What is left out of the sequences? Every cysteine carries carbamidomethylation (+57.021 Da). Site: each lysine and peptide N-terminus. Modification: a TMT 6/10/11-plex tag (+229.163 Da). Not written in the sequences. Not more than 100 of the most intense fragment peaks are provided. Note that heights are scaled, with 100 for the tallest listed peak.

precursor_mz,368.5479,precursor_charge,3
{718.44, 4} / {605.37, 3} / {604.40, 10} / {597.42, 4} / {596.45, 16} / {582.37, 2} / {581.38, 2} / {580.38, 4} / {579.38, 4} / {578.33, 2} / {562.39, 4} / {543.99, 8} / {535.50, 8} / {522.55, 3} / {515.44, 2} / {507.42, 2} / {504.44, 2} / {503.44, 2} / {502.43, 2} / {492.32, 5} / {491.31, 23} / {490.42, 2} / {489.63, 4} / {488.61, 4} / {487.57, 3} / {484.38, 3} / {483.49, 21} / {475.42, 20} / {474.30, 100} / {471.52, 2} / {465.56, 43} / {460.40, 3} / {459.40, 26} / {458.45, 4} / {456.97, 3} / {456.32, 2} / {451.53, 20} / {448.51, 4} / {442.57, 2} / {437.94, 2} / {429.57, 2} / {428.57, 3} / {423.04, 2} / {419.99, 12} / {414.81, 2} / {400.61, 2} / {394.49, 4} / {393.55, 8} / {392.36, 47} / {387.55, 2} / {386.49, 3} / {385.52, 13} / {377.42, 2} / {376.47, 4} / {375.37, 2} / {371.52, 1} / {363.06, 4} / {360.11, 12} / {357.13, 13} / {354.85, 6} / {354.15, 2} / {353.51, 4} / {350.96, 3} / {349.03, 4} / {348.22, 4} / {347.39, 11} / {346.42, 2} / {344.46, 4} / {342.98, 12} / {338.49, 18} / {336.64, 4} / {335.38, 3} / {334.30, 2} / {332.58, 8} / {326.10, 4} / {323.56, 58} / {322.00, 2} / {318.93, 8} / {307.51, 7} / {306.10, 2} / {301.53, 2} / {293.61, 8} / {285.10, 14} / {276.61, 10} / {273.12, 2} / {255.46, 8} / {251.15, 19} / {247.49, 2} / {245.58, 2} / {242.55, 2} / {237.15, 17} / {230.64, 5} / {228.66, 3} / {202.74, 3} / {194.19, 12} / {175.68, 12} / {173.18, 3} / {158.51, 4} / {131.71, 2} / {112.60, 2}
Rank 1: RNIVGCR (fairly high, 95%)
PTMs: only the fixed ones | Chemical formula: C42[13C]4H83N16[15N]O12S | Monoisotopic mass: 1102.6232 Da | Intensity explained: 40% | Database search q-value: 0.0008 | Measured neutral mass: 1102.622 Da
Interpreted peaks:
ion	m/z
y3+	392.36
y4+	491.31
y5+	604.40
y6+	718.44
y6++	360.11
b4++	357.13
b5++	385.52
b6++	465.56
y4-NH3+	474.30
b3-NH3+	596.45
y3+ isotope	393.55
y4-NH3+ isotope	475.42
y4+ isotope	492.32
b3-NH3+ isotope	597.42
y5+ isotope	605.37

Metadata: This sample is of Homo sapiens origin. Proteins were proteolysed with trypsin. Peptides were fragmented with CID and the spectra were recorded on Orbitrap Fusion Lumos. Fragment m/z values are accurate only to about 0.5.